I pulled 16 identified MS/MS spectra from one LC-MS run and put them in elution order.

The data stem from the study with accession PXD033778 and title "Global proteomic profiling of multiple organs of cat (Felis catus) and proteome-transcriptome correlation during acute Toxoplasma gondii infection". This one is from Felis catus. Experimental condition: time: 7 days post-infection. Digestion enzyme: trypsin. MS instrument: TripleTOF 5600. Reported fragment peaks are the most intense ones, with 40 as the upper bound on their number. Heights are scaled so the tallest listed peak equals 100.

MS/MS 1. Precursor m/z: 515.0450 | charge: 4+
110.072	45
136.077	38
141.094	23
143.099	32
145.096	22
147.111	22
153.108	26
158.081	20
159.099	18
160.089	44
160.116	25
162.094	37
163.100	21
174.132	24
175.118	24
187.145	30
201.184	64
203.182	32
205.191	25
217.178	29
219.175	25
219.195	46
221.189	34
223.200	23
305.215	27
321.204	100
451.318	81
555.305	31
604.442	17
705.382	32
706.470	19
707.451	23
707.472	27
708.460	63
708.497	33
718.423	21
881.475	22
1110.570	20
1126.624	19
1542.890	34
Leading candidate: [iTRAQ8plex]-RQEYLDQQLQK[iTRAQ8plex] (prob. 90%)
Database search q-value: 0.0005
Stretches of unproven order: R1-E3, L5-D6, Q7-Q10
Annotated peaks: 136.08 = immonium Y, 305.22 = cleaved tag, 451.32 = y_1, 555.31 = b_6++, 718.42 = b_3, 881.48 = b_4

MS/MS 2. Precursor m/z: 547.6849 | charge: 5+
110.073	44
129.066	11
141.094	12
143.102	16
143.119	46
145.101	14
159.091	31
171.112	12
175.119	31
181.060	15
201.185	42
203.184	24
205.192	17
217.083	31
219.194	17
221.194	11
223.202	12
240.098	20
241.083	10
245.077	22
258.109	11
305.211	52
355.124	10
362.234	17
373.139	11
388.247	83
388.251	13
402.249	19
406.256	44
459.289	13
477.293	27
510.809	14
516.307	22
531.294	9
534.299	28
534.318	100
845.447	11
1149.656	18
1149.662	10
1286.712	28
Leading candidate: [iTRAQ8plex]-TAGIDEQENWHEGK[iTRAQ8plex]ENIR (prob. 99%)
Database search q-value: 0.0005
Stretches of unproven order: I4-W10, G13-K14, N16-I17
Annotated peaks: 110.07 = immonium H, 129.07 = int(AG), 143.12 = int(GI-CO), 159.09 = immonium W, 171.11 = int(GI), 175.12 = y_1, 217.08 = int(DE-CO), 240.10 = int(EQ-H2O), 245.08 = int(DE), 258.11 = int(EQ), 305.21 = cleaved tag, 402.25 = y_3, 406.26 = b_1, 459.29 = b_2-H2O, 477.29 = b_2, 510.81 = y_6++, 516.31 = b_3-H2O, 531.29 = y_4, 534.32 = b_3, 1149.66 = y_7, 1286.71 = y_8

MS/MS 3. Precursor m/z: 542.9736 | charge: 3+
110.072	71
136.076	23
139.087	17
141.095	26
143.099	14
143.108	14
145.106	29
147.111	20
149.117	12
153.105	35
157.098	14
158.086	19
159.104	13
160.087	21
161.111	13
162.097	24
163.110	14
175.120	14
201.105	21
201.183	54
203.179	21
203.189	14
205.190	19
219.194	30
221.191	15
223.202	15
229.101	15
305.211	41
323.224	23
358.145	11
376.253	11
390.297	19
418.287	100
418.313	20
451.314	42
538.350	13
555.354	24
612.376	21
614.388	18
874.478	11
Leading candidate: [iTRAQ8plex]-IHTPMEYK[iTRAQ8plex] (prob. 98%)
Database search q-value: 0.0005
Stretches of unproven order: I1-H2, T3-P4, M5-E6
Annotated peaks: 110.07 = immonium H, 136.08 = immonium Y, 305.21 = cleaved tag, 358.15 = int(PME), 390.30 = a_1, 451.31 = y_1, 555.35 = b_2, 614.39 = y_2, 874.48 = y_4

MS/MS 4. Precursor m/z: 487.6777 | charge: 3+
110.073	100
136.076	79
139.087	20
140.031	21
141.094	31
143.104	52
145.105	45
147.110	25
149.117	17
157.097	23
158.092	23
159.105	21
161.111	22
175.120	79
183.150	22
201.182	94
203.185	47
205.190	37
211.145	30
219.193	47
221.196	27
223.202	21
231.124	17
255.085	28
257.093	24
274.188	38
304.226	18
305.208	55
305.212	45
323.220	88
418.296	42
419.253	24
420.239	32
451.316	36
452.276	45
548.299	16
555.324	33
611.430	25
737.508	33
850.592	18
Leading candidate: [iTRAQ8plex]-K[iTRAQ8plex]IPIIIR (prob. 90%)
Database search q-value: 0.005
Stretches of unproven order: P3-I6
Annotated peaks: 158.09 = y_1-NH3, 175.12 = y_1, 305.21 = cleaved tag, 611.43 = y_5, 737.51 = b_1, 850.59 = b_2

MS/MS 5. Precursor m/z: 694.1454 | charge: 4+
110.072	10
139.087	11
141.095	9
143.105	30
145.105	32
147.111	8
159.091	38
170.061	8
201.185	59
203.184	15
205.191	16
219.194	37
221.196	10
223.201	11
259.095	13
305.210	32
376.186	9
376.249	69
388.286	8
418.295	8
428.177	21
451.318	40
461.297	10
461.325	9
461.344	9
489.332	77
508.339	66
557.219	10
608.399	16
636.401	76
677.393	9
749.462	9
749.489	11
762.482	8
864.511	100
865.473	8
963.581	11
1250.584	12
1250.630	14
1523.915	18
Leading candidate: [iTRAQ8plex]-ALFLDVQK[iTRAQ8plex]PSQDEWGK[iTRAQ8plex] (prob. 99%)
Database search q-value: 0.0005
Stretches of unproven order: Q7-K8, P9-W14
Annotated peaks: 159.09 = immonium W, 305.21 = cleaved tag, 376.19 = int(FLD), 376.25 = b_1, 428.18 = int(PSQD), 451.32 = y_1, 489.33 = b_2, 508.34 = y_2, 557.22 = int(PSQDE), 636.40 = b_3, 677.39 = y_3-NH3, 749.49 = b_4, 864.51 = b_5, 963.58 = b_6, 1250.63 = y_8

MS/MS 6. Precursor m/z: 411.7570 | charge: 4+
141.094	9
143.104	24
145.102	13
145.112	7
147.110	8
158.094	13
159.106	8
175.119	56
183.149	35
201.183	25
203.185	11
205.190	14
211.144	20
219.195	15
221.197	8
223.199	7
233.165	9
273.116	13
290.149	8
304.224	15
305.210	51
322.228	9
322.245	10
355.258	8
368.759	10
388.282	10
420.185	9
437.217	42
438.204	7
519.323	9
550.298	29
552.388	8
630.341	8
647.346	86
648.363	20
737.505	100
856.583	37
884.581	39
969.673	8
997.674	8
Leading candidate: [iTRAQ8plex]-K[iTRAQ8plex]FLPLFDR (prob. 99%)
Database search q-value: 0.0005
Stretches of unproven order: none
Annotated peaks: 158.09 = y_1-NH3, 175.12 = y_1, 183.15 = int(LP-CO), 211.14 = int(LP), 273.12 = y_2-NH3, 290.15 = y_2, 305.21 = cleaved tag, 420.19 = y_3-NH3, 437.22 = y_3, 550.30 = y_4, 647.35 = y_5, 737.51 = b_1, 856.58 = a_2, 884.58 = b_2, 969.67 = a_3, 997.67 = b_3

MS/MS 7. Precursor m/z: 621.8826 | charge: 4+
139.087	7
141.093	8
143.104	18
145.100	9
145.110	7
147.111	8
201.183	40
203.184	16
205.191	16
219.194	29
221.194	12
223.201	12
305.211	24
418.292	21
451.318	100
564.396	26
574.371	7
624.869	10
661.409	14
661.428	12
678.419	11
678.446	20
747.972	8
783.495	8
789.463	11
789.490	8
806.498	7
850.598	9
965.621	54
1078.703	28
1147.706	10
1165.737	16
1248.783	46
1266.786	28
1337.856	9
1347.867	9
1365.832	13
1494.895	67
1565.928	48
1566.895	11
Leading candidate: [iTRAQ8plex]-IK[iTRAQ8plex]DLSTVEALQNLK[iTRAQ8plex] (prob. 99%)
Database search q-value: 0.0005
Stretches of unproven order: none
Annotated peaks: 305.21 = cleaved tag, 418.29 = b_1, 451.32 = y_1, 564.40 = y_2, 574.37 = b_5-H2O++, 661.41 = y_3-NH3, 678.45 = y_3, 806.50 = y_4, 850.60 = b_2, 965.62 = b_3, 1078.70 = b_4, 1165.74 = b_5, 1248.78 = b_6-H2O, 1266.79 = b_6, 1337.86 = a_7, 1365.83 = b_7, 1494.90 = b_8, 1565.93 = b_9

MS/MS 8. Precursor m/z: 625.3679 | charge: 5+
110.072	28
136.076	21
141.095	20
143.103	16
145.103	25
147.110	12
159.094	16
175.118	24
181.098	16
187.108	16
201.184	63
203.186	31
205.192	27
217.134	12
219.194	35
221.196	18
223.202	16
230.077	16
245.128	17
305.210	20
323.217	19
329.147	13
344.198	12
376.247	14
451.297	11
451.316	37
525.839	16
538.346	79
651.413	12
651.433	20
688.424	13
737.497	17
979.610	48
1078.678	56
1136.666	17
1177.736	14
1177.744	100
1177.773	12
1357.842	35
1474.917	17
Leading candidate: [iTRAQ8plex]-K[iTRAQ8plex]QNVVPTVVAVGGDVDADVLSK[iTRAQ8plex] (prob. 90%)
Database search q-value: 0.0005
Stretches of unproven order: K1-N3, P6-T7, V9-V19
Annotated peaks: 230.08 = int(GGD), 305.21 = cleaved tag, 329.15 = int(VGGD), 451.32 = y_1, 538.35 = y_2, 651.43 = y_3, 688.42 = b_7++, 979.61 = b_3, 1078.68 = b_4, 1177.74 = b_5, 1357.84 = b_7-H2O, 1474.92 = b_8

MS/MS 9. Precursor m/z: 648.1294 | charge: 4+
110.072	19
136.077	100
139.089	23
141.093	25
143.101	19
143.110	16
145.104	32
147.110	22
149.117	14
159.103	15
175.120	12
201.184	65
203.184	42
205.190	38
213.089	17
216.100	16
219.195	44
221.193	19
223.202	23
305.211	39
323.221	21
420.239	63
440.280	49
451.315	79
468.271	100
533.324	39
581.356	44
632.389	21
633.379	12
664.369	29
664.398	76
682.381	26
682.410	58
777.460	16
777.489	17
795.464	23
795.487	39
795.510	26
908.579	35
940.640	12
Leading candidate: [iTRAQ8plex]-YITLIYTNYEAGK[iTRAQ8plex]K[iTRAQ8plex] (prob. 99%)
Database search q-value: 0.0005
Stretches of unproven order: Y6-A11, G12-K13
Annotated peaks: 136.08 = immonium Y, 305.21 = cleaved tag, 440.28 = a_1, 451.32 = y_1, 468.27 = b_1, 581.36 = b_2, 664.40 = b_3-H2O, 682.41 = b_3, 777.49 = b_4-H2O, 795.49 = b_4, 908.58 = b_5, 940.64 = y_3

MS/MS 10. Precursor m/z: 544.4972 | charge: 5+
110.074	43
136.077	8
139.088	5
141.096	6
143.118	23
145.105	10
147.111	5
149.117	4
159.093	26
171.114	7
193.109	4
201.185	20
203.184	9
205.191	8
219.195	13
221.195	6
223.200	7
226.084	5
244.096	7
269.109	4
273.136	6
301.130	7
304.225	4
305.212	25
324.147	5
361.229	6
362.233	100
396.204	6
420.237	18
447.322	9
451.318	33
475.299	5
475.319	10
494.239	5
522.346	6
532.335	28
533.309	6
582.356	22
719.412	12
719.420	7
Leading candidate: [iTRAQ8plex]-GIGIENIHYLNDGLWHMK[iTRAQ8plex] (prob. 90%)
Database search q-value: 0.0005
Stretches of unproven order: I4-W15
Annotated peaks: 110.07 = immonium H, 136.08 = immonium Y, 143.12 = int(IG-CO), 159.09 = immonium W, 171.11 = int(IG), 273.14 = int(HY-CO), 301.13 = int(HY), 305.21 = cleaved tag, 324.15 = int(WH), 362.23 = b_1, 447.32 = a_2, 451.32 = y_1, 475.32 = b_2, 532.34 = b_3, 582.36 = y_2, 719.42 = y_3

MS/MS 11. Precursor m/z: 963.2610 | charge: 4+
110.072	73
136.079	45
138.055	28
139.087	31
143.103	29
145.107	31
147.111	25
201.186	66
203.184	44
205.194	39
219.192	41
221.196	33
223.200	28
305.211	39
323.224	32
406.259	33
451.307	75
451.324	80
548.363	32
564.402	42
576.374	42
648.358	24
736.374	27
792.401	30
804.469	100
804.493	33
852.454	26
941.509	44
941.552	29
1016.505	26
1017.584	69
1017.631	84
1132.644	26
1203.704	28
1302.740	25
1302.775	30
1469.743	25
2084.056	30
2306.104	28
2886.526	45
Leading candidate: [iTRAQ8plex]-TAVIDHHNYDISDLGQHTLIVADPENLLK[iTRAQ8plex] (prob. 90%)
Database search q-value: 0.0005
Stretches of unproven order: A2-V3, I4-D5, H7-I11, S12-Q16, H17-I20, P24-L27
Annotated peaks: 110.07 = immonium H, 305.21 = cleaved tag, 406.26 = b_1, 451.32 = y_1, 548.36 = a_3, 564.40 = y_2, 576.37 = b_3, 792.40 = b_11++, 804.47 = b_5, 941.55 = b_6, 1017.63 = y_6, 1132.64 = y_7, 1203.70 = y_8, 1302.74 = y_9, 2084.06 = b_16

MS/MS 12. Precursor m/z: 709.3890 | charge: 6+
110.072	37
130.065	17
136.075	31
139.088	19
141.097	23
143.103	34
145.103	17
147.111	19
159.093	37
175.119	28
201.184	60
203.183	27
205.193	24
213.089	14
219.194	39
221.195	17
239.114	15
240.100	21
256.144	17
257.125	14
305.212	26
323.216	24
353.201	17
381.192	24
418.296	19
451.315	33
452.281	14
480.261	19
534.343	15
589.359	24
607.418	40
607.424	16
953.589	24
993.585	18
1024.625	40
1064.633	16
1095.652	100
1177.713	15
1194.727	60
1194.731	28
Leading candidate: [iTRAQ8plex]-K[iTRAQ8plex]SEAAVPPWVDSNDEETIQQQILALSADK[iTRAQ8plex]R (prob. 90%)
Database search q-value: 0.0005
Stretches of unproven order: K1-E3, P7-I22, L25-D28
Annotated peaks: 159.09 = immonium W, 175.12 = y_1, 305.21 = cleaved tag, 381.19 = int(PPW), 480.26 = int(VPPW), 589.36 = y_8++, 607.42 = y_2, 953.59 = b_3, 993.59 = y_6, 1024.63 = b_4, 1064.63 = y_7, 1095.65 = b_5, 1177.71 = y_8, 1194.73 = b_6

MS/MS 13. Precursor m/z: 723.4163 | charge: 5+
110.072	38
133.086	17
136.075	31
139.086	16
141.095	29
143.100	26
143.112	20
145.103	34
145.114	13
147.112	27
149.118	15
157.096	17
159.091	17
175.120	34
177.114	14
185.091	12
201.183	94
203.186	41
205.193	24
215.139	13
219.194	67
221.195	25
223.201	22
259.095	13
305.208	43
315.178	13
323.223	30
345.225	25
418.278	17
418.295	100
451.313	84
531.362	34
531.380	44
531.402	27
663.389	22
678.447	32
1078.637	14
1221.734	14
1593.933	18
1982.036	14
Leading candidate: [iTRAQ8plex]-IIFPTAEDK[iTRAQ8plex]DQDLITIIGK[iTRAQ8plex]EDAVR (prob. 90%)
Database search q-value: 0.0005
Stretches of unproven order: P4-D12, L13-D21, A22-V23
Annotated peaks: 175.12 = y_1, 345.23 = y_3, 418.30 = b_1, 531.38 = b_2, 678.45 = b_3, 1982.04 = b_12

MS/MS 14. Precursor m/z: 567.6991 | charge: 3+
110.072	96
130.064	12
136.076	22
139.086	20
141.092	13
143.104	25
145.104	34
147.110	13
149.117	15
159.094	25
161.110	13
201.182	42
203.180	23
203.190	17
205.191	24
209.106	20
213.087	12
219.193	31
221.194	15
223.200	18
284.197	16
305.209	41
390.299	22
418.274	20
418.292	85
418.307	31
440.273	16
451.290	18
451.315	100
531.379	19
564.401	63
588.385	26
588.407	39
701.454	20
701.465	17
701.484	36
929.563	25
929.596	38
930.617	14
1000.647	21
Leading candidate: [iTRAQ8plex]-ILGLLDAHLK[iTRAQ8plex] (prob. 99%)
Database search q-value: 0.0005
Stretches of unproven order: L5-D6
Annotated peaks: 110.07 = immonium H, 284.20 = int(LGL), 305.21 = cleaved tag, 390.30 = a_1, 418.29 = b_1, 451.32 = y_1, 531.38 = b_2, 564.40 = y_2, 588.41 = b_3, 701.47 = y_3, 701.48 = b_4, 929.60 = b_6, 1000.65 = b_7

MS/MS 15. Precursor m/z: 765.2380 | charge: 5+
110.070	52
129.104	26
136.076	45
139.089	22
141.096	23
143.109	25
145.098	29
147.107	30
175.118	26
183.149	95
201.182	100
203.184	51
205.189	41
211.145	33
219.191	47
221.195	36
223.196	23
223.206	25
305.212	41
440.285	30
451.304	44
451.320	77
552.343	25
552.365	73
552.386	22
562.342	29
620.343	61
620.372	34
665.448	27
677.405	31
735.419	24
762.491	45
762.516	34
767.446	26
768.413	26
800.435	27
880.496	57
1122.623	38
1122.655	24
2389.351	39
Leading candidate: [iTRAQ8plex]-SLDFLIELLHK[iTRAQ8plex]DQLDETVNVEPLTK[iTRAQ8plex] (prob. 90%)
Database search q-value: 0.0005
Stretches of unproven order: S1-D3, F4-L5, I6-E7, L8-D15, E16-E21
Annotated peaks: 110.07 = immonium H, 305.21 = cleaved tag, 451.32 = y_1, 552.37 = y_2, 620.34 = b_3, 665.45 = y_3, 762.49 = y_4, 880.50 = b_5, 1122.62 = b_7, 2389.35 = b_15

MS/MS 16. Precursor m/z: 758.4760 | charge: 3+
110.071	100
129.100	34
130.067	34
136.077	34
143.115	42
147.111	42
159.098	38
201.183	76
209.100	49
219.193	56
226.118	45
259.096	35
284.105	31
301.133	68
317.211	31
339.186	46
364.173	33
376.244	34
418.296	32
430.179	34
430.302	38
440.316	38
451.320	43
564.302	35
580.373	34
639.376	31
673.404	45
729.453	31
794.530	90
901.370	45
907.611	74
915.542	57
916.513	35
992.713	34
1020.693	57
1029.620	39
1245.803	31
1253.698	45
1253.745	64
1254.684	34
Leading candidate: [iTRAQ8plex]-K[iTRAQ8plex]GLLPQILENLLSAR (prob. 90%)
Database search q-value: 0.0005
Stretches of unproven order: K1-G2, P5-Q6, I7-R15
Annotated peaks: 794.53 = b_2, 907.61 = b_3, 1020.69 = b_4, 1245.80 = b_6, 1253.70 = y_11